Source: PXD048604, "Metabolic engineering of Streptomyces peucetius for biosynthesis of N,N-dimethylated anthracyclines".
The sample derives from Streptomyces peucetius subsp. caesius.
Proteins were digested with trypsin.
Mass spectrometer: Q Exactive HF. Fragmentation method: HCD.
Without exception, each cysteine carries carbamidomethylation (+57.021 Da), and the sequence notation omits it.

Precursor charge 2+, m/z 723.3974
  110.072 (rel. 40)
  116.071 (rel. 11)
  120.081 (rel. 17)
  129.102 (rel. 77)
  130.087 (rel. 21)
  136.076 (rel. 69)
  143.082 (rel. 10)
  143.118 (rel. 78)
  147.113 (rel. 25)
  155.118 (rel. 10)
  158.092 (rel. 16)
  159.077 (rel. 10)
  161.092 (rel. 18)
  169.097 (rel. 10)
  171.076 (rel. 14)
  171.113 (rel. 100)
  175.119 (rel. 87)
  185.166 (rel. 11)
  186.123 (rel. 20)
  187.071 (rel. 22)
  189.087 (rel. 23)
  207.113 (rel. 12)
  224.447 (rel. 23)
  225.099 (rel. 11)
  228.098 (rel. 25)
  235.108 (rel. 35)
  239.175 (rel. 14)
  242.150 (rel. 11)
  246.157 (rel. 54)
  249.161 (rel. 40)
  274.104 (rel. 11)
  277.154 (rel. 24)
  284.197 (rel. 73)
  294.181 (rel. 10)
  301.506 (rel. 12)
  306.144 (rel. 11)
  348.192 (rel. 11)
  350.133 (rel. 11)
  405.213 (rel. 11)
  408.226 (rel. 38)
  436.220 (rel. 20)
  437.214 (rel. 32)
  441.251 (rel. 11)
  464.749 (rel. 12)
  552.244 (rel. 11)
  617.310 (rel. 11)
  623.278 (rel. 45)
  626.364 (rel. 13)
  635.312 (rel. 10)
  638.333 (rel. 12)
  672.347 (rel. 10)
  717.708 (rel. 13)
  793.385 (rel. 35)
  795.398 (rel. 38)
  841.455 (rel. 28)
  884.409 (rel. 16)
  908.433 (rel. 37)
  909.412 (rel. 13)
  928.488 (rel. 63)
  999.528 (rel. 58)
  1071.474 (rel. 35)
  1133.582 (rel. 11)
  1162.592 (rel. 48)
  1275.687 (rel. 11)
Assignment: AVIYASGGTGKFFK (confidence 0.99)
Modifications: none
Monoisotopic mass: 1444.7715 Da
Mass error: +6.1 ppm
Protein: Succinate dehydrogenase flavoprotein subunit (sdhA, A0ABY6ICP4)
Protein positions: 197-210
Species: Streptomyces peucetius
Precursor neutral mass: 1444.780 Da
Residues whose order the peaks leave open: A1-V2, G7-T9, G10-K11
Fragment annotation:
imm. F 120.081
y1-H2O 129.102
y1-NH3 130.087
imm. Y 136.076
a2 143.118
y1 147.113
b2 171.113
y2-NH3 277.154
b3 284.197
y2 294.181
internal IYA 348.192
y3 441.251
y9++ 464.749
y5 626.364
y12++ 638.333
y8 841.455
y9 928.488
y10 999.528
y11 1162.592
y12 1275.687